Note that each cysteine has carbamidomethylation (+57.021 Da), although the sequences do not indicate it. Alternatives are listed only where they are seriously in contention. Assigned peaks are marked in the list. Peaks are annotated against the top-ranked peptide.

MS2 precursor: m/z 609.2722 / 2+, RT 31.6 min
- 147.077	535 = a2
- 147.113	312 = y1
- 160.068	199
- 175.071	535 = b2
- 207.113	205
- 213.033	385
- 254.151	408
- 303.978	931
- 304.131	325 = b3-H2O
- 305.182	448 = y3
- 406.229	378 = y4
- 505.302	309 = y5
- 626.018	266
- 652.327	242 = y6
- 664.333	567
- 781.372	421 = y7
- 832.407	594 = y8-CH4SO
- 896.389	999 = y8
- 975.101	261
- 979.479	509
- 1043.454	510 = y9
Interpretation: SSFDEM[Oxidation]VTGTK (confidence 99%)
PTMs: oxidation on M6; Elemental formula: C50H80N12O21S; Monoisotopic mass: 1216.5282 Da; Mass error: +1.4 ppm; Explained intensity: 60%; Bonds covered: 8 of 10; From protein: 2-oxoglutarate dehydrogenase-like, mitochondrial (ogdhl, E7FGK9); Protein positions: 855-865; Neutral mass: 1216.530 Da; Order taken from the database: G9-T10

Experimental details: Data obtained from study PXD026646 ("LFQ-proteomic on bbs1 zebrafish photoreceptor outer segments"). The biological material was derived from Danio rerio. The enzyme used for digestion was trypsin. The spectra come from Q Exactive HF, and fragmentation was by HCD.